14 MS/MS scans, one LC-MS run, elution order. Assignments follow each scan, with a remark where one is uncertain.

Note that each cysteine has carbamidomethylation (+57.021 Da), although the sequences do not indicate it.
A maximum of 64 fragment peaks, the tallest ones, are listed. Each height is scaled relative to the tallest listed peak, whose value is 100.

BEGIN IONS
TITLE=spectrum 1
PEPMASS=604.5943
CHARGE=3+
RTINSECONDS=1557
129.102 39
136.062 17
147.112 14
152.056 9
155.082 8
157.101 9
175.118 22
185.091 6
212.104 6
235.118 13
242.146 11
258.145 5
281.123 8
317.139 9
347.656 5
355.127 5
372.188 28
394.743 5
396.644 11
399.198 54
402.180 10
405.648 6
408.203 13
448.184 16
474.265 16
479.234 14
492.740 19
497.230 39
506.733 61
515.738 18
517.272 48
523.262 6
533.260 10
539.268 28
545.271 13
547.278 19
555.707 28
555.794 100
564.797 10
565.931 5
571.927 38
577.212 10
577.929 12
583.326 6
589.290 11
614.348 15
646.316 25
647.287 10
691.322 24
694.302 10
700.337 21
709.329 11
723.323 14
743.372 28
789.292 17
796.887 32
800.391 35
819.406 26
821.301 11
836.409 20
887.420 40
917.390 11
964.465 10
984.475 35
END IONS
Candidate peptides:
1) HPSHSTT[Phospho]PSGPGDEVAR, 0.70
2) HPS[Phospho]HSTTPSGPGDEVAR, 0.15
3) HPSHS[Phospho]TTPSGPGDEVAR, 0.10
From protein: Arfaptin-2 (ARFIP2, P53365)
Location: 70-86
Organism: Homo sapiens
Ions assigned (first sequence):
y1: 175.12
internal GPG: 212.10
b2: 235.12
y7++: 372.19
b7-H2O++: 405.65
y4: 474.27
y10++: 492.74
precursor-H3PO4+++: 571.93
y5: 589.29
y6: 646.32
b6: 647.29
y7: 743.37
y8: 800.39
y9: 887.42
y10: 984.48

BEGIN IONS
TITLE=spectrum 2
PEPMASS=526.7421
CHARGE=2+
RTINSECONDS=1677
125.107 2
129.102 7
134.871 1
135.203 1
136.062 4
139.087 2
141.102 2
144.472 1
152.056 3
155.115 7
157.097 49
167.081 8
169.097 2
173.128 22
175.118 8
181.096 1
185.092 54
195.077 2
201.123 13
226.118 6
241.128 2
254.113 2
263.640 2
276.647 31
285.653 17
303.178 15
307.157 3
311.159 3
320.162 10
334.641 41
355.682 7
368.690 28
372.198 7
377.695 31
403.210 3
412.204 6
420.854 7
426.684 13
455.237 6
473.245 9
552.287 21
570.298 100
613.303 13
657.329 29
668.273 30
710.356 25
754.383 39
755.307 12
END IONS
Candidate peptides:
1) LSPSPTS[Phospho]QR, 0.95
2) LSPSPT[Phospho]SQR, 0.05
Theoretical neutral mass: 1051.4699 Da
Backbone bonds with an ion: 5 of 8
From protein: Prelamin-A/C (LMNA, P02545)
Location: 389-397
Organism: Homo sapiens
Ions assigned (first sequence):
internal SP-CO: 157.10
internal SP-H2O: 167.08
a2: 173.13
y1: 175.12
internal SP: 185.09
b2: 201.12
y5-H3PO4++: 285.65
y2: 303.18
y5++: 334.64
y3-H3PO4: 372.20
y7-H3PO4++: 377.70
y7++: 426.68
y4-H3PO4: 473.25
y5-H3PO4: 570.30
y6-H3PO4: 657.33
y5: 668.27
y7-H3PO4: 754.38
y6: 755.31

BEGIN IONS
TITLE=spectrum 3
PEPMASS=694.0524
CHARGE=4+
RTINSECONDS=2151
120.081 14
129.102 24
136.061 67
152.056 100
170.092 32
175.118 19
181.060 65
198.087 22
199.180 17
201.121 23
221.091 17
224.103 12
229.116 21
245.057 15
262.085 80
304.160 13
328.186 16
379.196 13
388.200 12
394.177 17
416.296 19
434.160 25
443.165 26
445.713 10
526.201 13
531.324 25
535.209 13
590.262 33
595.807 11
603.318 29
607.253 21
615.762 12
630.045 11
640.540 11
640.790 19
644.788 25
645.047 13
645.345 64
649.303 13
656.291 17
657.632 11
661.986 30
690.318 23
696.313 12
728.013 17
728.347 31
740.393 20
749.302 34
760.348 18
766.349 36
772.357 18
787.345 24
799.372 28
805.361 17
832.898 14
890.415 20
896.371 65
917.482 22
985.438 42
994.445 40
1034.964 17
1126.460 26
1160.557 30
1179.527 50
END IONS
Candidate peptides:
1) NM[Oxidation]VDLVNTHHLHS[Phospho]SSDDEDDRLK, 0.40
2) NM[Oxidation]VDLVNT[Phospho]HHLHSSSDDEDDRLK, 0.35
3) NM[Oxidation]VDLVNTHHLHSS[Phospho]SDDEDDRLK, 0.05
4) NM[Oxidation]VDLVNTHHLHSSS[Phospho]DDEDDRLK, 0.05
From protein: Serine/threonine-protein phosphatase 6 regulatory subunit 1 (PPP6R1, Q9UPN7)
Location: 517-539
Organism: Homo sapiens
Ions assigned (first sequence):
y1-H2O: 129.10
b2-CH4SO: 198.09
b2-NH3: 245.06
b2: 262.09
y6-H2O++: 379.20
y6++: 388.20
y3: 416.30
y7++: 445.71
y4: 531.32
y10++: 590.26
y7: 890.42
y17-H3PO4++: 994.45

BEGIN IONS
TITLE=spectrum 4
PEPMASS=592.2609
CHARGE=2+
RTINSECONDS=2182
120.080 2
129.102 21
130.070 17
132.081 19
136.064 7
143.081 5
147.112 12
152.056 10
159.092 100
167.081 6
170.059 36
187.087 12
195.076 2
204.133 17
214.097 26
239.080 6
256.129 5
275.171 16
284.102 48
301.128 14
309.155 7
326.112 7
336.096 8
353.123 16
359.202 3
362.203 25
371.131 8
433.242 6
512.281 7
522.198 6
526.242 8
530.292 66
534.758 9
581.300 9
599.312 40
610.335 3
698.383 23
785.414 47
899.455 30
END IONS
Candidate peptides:
1) WNSVS[Phospho]PASAGK, 0.99
Theoretical neutral mass: 1182.5071 Da
Backbone bonds with an ion: 7 of 10
From protein: Protein LYRIC (MTDH, Q86UE4)
Location: 304-314
Organism: Homo sapiens
Ions assigned:
y1-H2O: 129.10
y1: 147.11
immonium W: 159.09
y2: 204.13
internal PAS: 256.13
y3: 275.17
b2-NH3: 284.10
b2: 301.13
internal S[Phospho]PA: 336.10
y4: 362.20
b3-NH3: 371.13
y5: 433.24
y6-H2O: 512.28
y6: 530.29
y7-H3PO4: 599.31
y8-H3PO4: 698.38
y9-H3PO4: 785.41
y10-H3PO4: 899.46

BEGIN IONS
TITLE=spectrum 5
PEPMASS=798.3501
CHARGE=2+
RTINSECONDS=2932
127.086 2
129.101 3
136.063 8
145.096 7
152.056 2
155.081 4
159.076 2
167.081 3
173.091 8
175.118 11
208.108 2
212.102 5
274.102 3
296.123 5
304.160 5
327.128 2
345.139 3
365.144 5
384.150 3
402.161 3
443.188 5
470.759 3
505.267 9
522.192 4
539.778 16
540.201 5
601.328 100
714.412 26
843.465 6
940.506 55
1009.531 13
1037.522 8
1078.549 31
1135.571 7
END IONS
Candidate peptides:
1) ATGDGSS[Phospho]PELPSLER, 0.99
Theoretical neutral mass: 1594.6876 Da
Backbone bonds with an ion: 8 of 14
From protein: Zinc finger protein 106 (ZNF106, Q9H2Y7)
Location: 1020-1034
Organism: Homo sapiens
Ions assigned:
a2: 145.10
b2-H2O: 155.08
internal TG: 159.08
b2: 173.09
y1: 175.12
b3-H2O: 212.10
internal TGD: 274.10
y2: 304.16
b4-H2O: 327.13
b4: 345.14
b5-H2O: 384.15
b5: 402.16
y8++: 470.76
y9-H3PO4++: 505.27
y5: 601.33
y6: 714.41
y8: 940.51
y9-H3PO4: 1009.53

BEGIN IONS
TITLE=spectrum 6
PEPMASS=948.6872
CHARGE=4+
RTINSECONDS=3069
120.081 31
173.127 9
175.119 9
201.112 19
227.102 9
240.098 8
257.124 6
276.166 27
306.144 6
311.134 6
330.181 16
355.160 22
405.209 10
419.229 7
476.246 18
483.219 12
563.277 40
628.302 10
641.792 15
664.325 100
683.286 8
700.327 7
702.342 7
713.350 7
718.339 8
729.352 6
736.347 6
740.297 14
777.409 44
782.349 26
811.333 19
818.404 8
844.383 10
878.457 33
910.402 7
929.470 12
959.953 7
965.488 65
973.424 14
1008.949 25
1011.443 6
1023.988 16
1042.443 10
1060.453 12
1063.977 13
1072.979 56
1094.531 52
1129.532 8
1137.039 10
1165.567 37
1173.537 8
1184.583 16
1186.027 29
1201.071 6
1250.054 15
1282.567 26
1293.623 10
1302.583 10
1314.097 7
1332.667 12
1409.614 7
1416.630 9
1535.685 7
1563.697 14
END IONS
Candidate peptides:
1) LSFASETPLEKEPHS[Phospho]PADQPEQQAESTLTSAETR, 0.95
Theoretical neutral mass: 3790.7211 Da
Backbone bonds with an ion: 18 of 33
From protein: Zinc finger protein 106 (ZNF106, Q9H2Y7)
Location: 1314-1347
Organism: Homo sapiens
Ions assigned:
immonium F: 120.08
a2: 173.13
y1: 175.12
internal EP: 227.10
internal QQ: 257.12
y2: 276.17
internal SFA: 306.14
b3-H2O: 330.18
internal QPE: 355.16
y3: 405.21
b4: 419.23
y4: 476.25
internal QPEQ: 483.22
y5: 563.28
y6: 664.33
y13-H2O++: 702.34
b7-H2O: 718.34
b7: 736.35
y7: 777.41
b15-H3PO4++: 818.40
y8: 878.46
b18-H3PO4++: 959.95
y9: 965.49
b18++: 1008.95
b19-H3PO4++: 1023.99
b19-H2O++: 1063.98
b19++: 1072.98
y10: 1094.53
b21-H3PO4++: 1137.04
y11: 1165.57
b21++: 1186.03
b22-H3PO4++: 1201.07
b22++: 1250.05
y12: 1293.62
b12: 1332.67

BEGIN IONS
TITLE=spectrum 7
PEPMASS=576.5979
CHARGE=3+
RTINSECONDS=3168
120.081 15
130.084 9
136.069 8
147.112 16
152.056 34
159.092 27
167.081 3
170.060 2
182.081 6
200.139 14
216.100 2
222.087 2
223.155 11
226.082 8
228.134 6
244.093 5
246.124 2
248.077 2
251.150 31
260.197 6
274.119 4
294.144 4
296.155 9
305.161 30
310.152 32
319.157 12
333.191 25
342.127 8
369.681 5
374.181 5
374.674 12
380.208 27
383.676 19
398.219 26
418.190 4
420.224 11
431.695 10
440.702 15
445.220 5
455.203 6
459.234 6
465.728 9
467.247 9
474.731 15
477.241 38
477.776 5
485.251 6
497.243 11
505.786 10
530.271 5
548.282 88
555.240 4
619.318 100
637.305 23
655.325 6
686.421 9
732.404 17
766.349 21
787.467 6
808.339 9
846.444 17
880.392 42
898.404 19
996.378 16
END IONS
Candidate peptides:
1) HLFSS[Phospho]TENLAAGSWK, 0.60
2) HLFSST[Phospho]ENLAAGSWK, 0.35
From protein: Rab11 family-interacting protein 1 (RAB11FIP1, Q6WKZ4)
Location: 353-367
Organism: Homo sapiens
Ions assigned (first sequence):
immonium F: 120.08
y1-NH3: 130.08
y1: 147.11
immonium W: 159.09
internal NL-CO: 200.14
a2: 223.16
internal EN-H2O: 226.08
internal NL: 228.13
internal EN: 244.09
internal SW-CO: 246.12
b2: 251.15
internal SW: 274.12
y2: 333.19
b3-H2O: 380.21
b3: 398.22
y3: 420.22
y4-H2O: 459.23
y4: 477.24
b4: 485.25
y5-H2O: 530.27
y5: 548.28
b9++: 555.24
y6: 619.32
b6-H3PO4: 655.33
y7: 732.40
y8: 846.44
b8-H3PO4: 898.40
b8: 996.38

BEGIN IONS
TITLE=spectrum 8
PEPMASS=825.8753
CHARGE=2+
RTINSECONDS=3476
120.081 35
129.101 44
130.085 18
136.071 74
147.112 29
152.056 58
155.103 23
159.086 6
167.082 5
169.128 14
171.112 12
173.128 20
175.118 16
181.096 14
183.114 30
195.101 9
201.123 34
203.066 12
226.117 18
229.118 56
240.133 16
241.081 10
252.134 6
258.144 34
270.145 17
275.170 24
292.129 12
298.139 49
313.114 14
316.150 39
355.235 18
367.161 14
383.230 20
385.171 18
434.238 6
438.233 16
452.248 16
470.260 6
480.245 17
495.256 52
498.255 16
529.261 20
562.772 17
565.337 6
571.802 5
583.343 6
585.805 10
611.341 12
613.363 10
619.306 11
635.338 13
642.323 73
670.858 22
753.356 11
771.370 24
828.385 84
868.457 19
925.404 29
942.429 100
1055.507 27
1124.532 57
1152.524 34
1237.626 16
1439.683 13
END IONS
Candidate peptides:
1) IDSLS[Phospho]LNGEFGYQK, 0.99
Theoretical neutral mass: 1649.7338 Da
Backbone bonds with an ion: 11 of 13
From protein: Sorting nexin-29 (SNX29, Q8TEQ0)
Location: 326-339
Organism: Homo sapiens
Ions assigned:
immonium F: 120.08
y1-H2O: 129.10
y1-NH3: 130.09
y1: 147.11
a2: 201.12
internal DS: 203.07
b2: 229.12
y2-NH3: 258.14
y2: 275.17
internal YQ: 292.13
b3-H2O: 298.14
b3: 316.15
y3: 438.23
y4: 495.26
b5-H3PO4: 498.26
y10-H3PO4++: 562.77
b6-H3PO4: 611.34
y5: 642.32
y6-H2O: 753.36
y6: 771.37
y7: 828.39
y8-NH3: 925.40
y8: 942.43
y9: 1055.51
y10-H3PO4: 1124.53
y11-H3PO4: 1237.63
y13-H3PO4: 1439.68

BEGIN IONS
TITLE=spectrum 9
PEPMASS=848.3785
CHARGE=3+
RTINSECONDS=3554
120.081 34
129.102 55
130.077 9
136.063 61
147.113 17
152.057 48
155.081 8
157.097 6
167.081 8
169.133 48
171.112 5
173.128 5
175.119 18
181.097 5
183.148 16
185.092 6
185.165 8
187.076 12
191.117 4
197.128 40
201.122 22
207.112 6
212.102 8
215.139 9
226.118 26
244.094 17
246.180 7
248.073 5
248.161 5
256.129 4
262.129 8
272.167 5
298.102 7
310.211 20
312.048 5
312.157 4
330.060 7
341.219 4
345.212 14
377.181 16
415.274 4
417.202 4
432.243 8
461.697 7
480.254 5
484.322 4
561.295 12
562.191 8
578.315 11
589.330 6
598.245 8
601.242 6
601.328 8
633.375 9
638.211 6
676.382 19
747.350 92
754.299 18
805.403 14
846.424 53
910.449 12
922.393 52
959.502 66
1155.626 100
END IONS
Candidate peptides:
1) VGS[Phospho]SSSESCAQDLPVLVGEEGEVK, 0.25
2) VGSSSS[Phospho]ESCAQDLPVLVGEEGEVK, 0.20
3) VGSSSSES[Phospho]CAQDLPVLVGEEGEVK, 0.15
4) VGSSS[Phospho]SESCAQDLPVLVGEEGEVK, 0.15
5) anything else, 0.25
Ions assigned (first sequence):
a2: 129.10
y1: 147.11
b2: 157.10
internal PV-CO: 169.13
internal PV: 197.13
b3-H3PO4: 226.12
internal QD: 244.09
y2: 246.18
internal LPV: 310.21
y4: 432.24
y9++: 480.25
y11++: 578.32
y7: 747.35
y8: 846.42
y9: 959.50
y11: 1155.63

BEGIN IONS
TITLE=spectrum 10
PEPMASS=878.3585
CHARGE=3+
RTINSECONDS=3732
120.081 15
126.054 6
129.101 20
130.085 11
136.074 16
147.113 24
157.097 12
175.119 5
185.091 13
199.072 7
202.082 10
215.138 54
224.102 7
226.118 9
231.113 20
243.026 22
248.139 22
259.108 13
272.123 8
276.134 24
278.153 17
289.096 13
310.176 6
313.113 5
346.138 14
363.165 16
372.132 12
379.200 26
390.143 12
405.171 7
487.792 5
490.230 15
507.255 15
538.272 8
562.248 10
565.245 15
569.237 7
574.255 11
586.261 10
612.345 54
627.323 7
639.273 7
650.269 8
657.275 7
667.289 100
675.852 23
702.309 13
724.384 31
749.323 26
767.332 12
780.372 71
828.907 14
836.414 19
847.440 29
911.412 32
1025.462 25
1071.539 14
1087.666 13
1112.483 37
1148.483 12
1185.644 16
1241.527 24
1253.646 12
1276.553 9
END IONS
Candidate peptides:
1) QFSPSGYLS[Phospho]DTEESNMICQTMK, 0.60
2) QFSPSGYLSDT[Phospho]EESNMICQTMK, 0.25
3) QFSPS[Phospho]GYLSDTEESNMICQTMK, 0.10
From protein: Centrosomal protein of 152 kDa (CEP152, O94986)
Location: 1610-1631
Organism: Homo sapiens
Ions assigned (first sequence):
immonium F: 120.08
y1-H2O: 129.10
y1-NH3: 130.09
immonium Y: 136.07
y1: 147.11
internal SP-CO: 157.10
internal SP: 185.09
internal SN: 202.08
a2: 248.14
b2-NH3: 259.11
internal SPS: 272.12
b2: 276.13
y2: 278.15
internal CQ: 289.10
b3-NH3: 346.14
b3: 363.17
internal CQT-H2O: 372.13
y3: 379.20
internal CQT: 390.14
y4-NH3: 490.23
y4: 507.26
b6-H2O: 586.26
y5: 667.29
b7-H2O: 749.32
b7: 767.33
y6: 780.37
y7: 911.41
y8: 1025.46
y9: 1112.48
y10: 1241.53

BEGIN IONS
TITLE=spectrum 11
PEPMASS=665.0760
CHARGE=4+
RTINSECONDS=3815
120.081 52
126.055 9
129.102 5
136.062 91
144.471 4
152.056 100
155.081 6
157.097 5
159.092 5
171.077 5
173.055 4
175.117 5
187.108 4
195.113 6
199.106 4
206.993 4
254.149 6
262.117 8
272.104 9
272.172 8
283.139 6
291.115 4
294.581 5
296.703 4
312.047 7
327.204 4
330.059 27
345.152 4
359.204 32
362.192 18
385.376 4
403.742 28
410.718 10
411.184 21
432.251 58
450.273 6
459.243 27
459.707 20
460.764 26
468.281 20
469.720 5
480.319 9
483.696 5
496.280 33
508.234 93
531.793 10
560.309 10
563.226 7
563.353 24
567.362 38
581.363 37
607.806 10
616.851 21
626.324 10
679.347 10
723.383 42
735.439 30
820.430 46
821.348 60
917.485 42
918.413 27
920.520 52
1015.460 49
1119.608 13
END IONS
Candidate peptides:
1) TPGVLLPGAGGAAGFGMTSPPPPTS[Phospho]PSR, 0.70
2) TPGVLLPGAGGAAGFGMTSPPPPT[Phospho]SPSR, 0.20
Ions assigned (first sequence):
immonium F: 120.08
internal GV-CO: 129.10
internal PG: 155.08
internal GV: 157.10
y1: 175.12
internal PP: 195.11
b2: 199.11
internal PGV: 254.15
internal GFG: 262.12
internal PGAG: 283.14
y3: 359.20
y7-H3PO4++: 362.19
y8-H3PO4++: 410.72
y7++: 411.18
b5-H2O: 450.27
y9-H3PO4++: 459.24
y8++: 459.71
b5: 468.28
internal PGVLL: 480.32
y9++: 508.23
b6-H2O: 563.35
b6: 581.36
y6-H3PO4: 626.32
y7-H3PO4: 723.38
b8: 735.44
y8-H3PO4: 820.43
y7: 821.35
y9-H3PO4: 917.49
y8: 918.41
b11: 920.52
y9: 1015.46
b14: 1119.61

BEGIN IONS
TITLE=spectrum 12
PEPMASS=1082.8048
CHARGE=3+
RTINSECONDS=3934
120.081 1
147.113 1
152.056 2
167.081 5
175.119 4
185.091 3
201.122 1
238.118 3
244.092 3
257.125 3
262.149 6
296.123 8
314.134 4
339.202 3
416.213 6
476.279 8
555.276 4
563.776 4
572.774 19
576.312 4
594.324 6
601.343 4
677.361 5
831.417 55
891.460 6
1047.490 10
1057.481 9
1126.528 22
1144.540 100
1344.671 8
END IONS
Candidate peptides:
1) ATT[Phospho]PQLTDVS[Phospho]EDLDQQSLPSEPEETLSR, 0.35
2) ATT[Phospho]PQLT[Phospho]DVSEDLDQQSLPSEPEETLSR, 0.15
3) ATT[Phospho]PQLTDVSEDLDQQS[Phospho]LPSEPEETLSR, 0.15
4) AT[Phospho]TPQLTDVS[Phospho]EDLDQQSLPSEPEETLSR, 0.10
5) anything else, 0.25
Ions assigned (first sequence):
internal PS-H2O: 167.08
y1: 175.12
internal PS: 185.09
internal SL: 201.12
internal DQ: 244.09
internal QQ: 257.13
y2: 262.15
internal PSE-H2O: 296.12
internal PSE: 314.13
internal PQL: 339.20
y7++: 416.21
y4: 476.28
internal PQLTD: 555.28
y10-H2O++: 563.78
y10++: 572.77
b6-H3PO4: 594.32
y7: 831.42
y9: 1047.49
y10-H2O: 1126.53
y10: 1144.54
y12: 1344.67

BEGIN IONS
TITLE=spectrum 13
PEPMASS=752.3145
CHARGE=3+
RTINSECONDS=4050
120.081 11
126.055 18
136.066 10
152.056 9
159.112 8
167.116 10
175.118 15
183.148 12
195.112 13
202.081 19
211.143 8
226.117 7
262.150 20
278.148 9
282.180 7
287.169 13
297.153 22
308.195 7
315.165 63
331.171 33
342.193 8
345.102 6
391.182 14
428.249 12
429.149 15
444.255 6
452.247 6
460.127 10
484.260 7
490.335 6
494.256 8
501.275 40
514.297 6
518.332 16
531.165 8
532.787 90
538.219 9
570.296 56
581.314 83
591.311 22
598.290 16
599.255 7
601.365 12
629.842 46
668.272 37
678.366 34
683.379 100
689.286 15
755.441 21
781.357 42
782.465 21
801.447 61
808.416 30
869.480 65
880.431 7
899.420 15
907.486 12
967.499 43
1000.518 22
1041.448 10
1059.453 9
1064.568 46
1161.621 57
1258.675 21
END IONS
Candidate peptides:
1) NSLLAGGDDDTMSVIS[Phospho]GIS[Phospho]SR, 0.90
2) NSLLAGGDDDTMSVIS[Phospho]GISS[Phospho]R, 0.05
Theoretical neutral mass: 2253.9226 Da
Backbone bonds with an ion: 8 of 20
From protein: Cohesin subunit SA-2 (STAG2, Q8N3U4)
Location: 1046-1066
Organism: Homo sapiens
Ions assigned (first sequence):
y1: 175.12
b2: 202.08
y2: 262.15
a3: 287.17
b3-H2O: 297.15
b3: 315.17
y3-H3PO4: 331.17
internal GGDD: 345.10
y7-H3PO4++: 391.18
b4: 428.25
y3: 429.15
y4-H3PO4: 444.26
y5-H3PO4: 501.28
y5: 599.26
y6-H3PO4: 668.27
y7-H3PO4: 781.36
y8-H3PO4: 880.43
b11-H2O: 1041.45
b11: 1059.45

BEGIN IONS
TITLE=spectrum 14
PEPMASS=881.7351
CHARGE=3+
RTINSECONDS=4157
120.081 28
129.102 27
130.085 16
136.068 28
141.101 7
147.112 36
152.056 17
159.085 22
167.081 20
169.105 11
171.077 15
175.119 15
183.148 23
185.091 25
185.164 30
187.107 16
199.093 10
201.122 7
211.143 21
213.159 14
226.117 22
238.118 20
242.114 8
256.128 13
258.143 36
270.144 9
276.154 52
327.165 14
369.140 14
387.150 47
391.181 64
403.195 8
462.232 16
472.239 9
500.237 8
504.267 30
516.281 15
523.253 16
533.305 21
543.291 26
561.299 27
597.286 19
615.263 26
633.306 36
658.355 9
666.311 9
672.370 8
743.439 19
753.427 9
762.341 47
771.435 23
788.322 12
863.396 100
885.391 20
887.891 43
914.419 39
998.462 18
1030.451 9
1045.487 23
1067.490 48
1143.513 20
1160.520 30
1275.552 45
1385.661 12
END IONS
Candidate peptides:
1) LVGSGFPLPSSDLDDS[Phospho]LTEEIDEK, 0.99
Theoretical neutral mass: 2642.1888 Da
Backbone bonds with an ion: 11 of 23
From protein: Myb/SANT-like DNA-binding domain-containing protein 4 (MSANTD4, Q8NCY6)
Location: 91-114
Organism: Homo sapiens
Ions assigned:
immonium F: 120.08
y1-H2O: 129.10
y1-NH3: 130.09
y1: 147.11
internal PS-H2O: 167.08
internal PL-CO: 183.15
internal PS: 185.09
a2: 185.16
internal PL: 211.14
b2: 213.16
y2-H2O: 258.14
y2: 276.15
internal PSSD: 387.15
y3: 391.18
internal PSSDL: 500.24
y4: 504.27
y9-H3PO4++: 523.25
a6: 533.31
b6-H2O: 543.29
b6: 561.30
internal PLPSSD: 597.29
internal PSSDLD: 615.26
y5: 633.31
b7: 658.36
a8: 743.44
b8-H2O: 753.43
y6: 762.34
b8: 771.44
y7: 863.40
y16-H3PO4++: 887.89
y10-H3PO4: 1160.52
y11-H3PO4: 1275.55

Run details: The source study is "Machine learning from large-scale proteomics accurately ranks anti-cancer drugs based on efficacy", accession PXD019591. Organism: Homo sapiens. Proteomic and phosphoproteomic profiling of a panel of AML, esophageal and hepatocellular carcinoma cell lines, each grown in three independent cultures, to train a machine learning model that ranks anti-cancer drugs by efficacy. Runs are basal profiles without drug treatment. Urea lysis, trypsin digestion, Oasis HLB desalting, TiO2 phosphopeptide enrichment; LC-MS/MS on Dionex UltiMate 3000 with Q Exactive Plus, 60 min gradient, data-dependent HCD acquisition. The sample: material: cancer cell line. For digestion, trypsin was used. Run on Q Exactive Plus.